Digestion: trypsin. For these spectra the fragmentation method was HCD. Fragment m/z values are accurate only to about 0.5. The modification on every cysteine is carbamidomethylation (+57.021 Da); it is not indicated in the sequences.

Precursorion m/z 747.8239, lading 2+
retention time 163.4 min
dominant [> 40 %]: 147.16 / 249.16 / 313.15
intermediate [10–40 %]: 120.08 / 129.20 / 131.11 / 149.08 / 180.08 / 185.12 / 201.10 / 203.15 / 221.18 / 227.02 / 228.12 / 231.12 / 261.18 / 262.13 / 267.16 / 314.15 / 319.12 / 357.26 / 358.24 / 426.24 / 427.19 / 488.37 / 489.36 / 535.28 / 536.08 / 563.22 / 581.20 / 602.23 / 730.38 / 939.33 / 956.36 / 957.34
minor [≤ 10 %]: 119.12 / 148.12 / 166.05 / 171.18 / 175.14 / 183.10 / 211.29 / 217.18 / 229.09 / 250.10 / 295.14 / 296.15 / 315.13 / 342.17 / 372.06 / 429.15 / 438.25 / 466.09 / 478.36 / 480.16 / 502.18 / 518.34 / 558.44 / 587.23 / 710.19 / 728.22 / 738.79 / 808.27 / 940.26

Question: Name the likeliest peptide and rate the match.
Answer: TCGFDFGGNIIM(+15.99)F
Match confidence: very strong, 99%

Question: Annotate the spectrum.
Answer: 313.15: y2; 120.08: Imm-F; 262.13: b2; 426.24: y3; 581.20: b5; 939.33: b9-NH3; 956.36: b9; 563.22: b5-H2O; 319.12: b3; 710.19: b6-H2O or y6; 166.05: y1; 295.14: y2-H2O; 438.25: a4; 728.22: b6; 940.26: b9-NH3 iso1; 738.79: prec-H2O²⁺; 466.09: b4

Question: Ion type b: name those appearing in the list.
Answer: b2, b3, b4, b5, b6 and b9.

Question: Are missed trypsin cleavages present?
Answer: None were missed.